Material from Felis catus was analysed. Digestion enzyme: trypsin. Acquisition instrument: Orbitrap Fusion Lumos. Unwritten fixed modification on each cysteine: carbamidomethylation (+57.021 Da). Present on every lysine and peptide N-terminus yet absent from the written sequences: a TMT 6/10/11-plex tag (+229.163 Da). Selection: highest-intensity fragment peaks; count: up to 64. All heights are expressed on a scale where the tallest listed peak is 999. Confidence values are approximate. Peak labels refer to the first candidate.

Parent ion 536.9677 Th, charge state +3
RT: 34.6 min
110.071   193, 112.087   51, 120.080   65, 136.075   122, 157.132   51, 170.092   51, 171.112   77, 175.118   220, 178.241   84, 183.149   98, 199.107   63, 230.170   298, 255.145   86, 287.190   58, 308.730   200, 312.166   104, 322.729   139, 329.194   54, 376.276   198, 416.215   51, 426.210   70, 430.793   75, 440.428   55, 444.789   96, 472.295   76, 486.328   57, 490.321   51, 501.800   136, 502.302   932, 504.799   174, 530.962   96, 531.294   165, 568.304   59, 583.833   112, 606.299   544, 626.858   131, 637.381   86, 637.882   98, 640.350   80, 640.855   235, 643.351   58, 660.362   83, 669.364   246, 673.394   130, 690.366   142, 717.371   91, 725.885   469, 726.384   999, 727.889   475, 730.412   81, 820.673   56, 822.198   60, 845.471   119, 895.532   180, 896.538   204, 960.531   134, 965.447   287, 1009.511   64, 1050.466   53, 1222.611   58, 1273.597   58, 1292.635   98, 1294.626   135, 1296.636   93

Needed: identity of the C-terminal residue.
R = arginine.

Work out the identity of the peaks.
immonium R-NH3 at 112.09, immonium F at 120.08, immonium Y at 136.08, y1+ at 175.12, tag ion at 230.17, y2-NH3+ at 255.15, b1+ at 287.19, y3-NH3+ at 312.17, b2++ at 322.73, y3+ at 329.19, y4-NH3+ at 426.21, b4++ at 444.79, b5++ at 502.30, prec-H2O+++ at 530.96, prec-NH3+++ at 531.29, b6++ at 583.83, y5+ at 606.30, b7++ at 640.86, b8-H2O++ at 660.36, b8++ at 669.36, y8+ at 965.45

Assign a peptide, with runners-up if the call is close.
GKPFDYNGPR [0.99]